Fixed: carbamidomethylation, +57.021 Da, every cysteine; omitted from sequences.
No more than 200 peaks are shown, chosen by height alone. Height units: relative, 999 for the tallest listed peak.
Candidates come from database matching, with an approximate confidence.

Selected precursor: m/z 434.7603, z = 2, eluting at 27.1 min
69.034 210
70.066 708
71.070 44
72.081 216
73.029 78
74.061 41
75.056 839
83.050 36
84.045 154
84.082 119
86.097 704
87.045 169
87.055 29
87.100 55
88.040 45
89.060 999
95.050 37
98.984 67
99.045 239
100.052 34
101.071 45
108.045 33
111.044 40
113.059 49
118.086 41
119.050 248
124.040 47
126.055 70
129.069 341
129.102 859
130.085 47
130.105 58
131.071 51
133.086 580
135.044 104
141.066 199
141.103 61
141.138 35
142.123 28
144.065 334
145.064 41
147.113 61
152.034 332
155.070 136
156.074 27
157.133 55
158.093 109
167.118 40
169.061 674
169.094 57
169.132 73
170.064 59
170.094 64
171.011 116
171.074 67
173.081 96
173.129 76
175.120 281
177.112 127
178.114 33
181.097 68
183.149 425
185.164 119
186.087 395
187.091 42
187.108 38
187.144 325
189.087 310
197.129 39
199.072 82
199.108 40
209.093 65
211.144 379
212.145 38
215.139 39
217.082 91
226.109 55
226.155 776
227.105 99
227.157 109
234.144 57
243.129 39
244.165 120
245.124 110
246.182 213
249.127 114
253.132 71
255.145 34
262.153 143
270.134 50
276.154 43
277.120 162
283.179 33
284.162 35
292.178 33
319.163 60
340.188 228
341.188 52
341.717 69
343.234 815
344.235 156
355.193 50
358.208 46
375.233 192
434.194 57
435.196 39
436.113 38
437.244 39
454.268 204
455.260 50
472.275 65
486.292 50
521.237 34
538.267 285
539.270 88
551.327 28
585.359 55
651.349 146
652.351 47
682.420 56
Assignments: [(147.113, "y1 +K"), (472.275, "y4 +PDI"), (585.359, "y5 +L"), (84.045, "b1 +(+26)-G"), (197.129, "b2 +L"), (284.162, "b3 +S"), (129.102, "y1-H2O"), (130.085, "y1-NH3"), (454.268, "y4-H2O"), (455.260, "y4-NH3"), (169.132, "a2"), (70.066, "immonium P"), (84.082, "immonium K-NH3"), (86.097, "immonium L/I"), (88.040, "immonium D"), (71.070, "immonium P M+1"), (87.100, "immonium L/I M+1"), (130.105, "y1-H2O M+1")]
Leading candidate: (+26)-GLSLPDIK (0.35)

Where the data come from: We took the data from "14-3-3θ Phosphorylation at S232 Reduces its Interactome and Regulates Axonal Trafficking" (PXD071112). Material from Mus musculus was analysed. Sample conditions: material: cerebral cortex; genotype: Cre control; sex: female; time: 3 months of age; extract: anti-14-3-3θ immunoprecipitation. The sample was digested using trypsin. The peptide ions were fragmented by HCD; the mass spectrometer was LTQ Orbitrap Velos.